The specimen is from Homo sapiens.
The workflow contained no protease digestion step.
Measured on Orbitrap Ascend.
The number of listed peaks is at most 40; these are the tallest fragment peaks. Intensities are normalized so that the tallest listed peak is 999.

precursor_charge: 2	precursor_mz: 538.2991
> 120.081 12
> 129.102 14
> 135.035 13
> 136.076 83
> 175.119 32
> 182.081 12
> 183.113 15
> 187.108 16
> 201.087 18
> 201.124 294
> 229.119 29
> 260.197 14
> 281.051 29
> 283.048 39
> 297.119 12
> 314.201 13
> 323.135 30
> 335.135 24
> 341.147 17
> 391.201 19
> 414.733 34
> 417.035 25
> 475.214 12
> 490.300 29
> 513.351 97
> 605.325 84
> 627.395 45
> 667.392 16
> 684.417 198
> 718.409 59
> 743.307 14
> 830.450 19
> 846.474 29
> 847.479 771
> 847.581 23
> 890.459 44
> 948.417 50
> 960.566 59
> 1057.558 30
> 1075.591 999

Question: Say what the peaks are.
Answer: imm Y (136.08); y1 (175.12); a2 (201.12); b2 (229.12); y5++ (314.20); int YGN (335.14); y4 (513.35); y5 (627.40); y6-NH3 (667.39); y6 (684.42); y7-NH3 (830.45); y7 (847.48); y8 (960.57); prec (1075.59)

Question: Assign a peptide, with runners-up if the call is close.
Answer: {"DIYGNPIKR": 0.99}

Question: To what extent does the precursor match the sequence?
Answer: We calculate m/z 538.2984, so the error is +1.4 ppm.

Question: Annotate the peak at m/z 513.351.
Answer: The identity of the m/z 513.351 peak is y4: the last 4 residues (PIKR), charge 1+.

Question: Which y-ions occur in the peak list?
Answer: y1, y4, y5, y6, y7 and y8.

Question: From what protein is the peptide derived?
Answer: Metalloproteinase inhibitor 2 (TIMP2, P16035), residues 60 to 68.